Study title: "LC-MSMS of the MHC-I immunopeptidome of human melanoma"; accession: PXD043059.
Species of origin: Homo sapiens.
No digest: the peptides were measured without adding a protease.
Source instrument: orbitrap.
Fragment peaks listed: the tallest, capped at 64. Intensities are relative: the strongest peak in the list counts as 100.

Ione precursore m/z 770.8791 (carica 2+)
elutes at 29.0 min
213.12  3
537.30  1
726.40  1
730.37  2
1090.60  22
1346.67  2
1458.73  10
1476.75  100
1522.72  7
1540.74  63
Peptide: STM[Oxidation]DHARHGFLPR (60%)
Neutral mass: 1539.744 Da
Marked peaks:
y6 726.40
y9 1090.60
y9-NH3(2+) 537.30
p 1540.74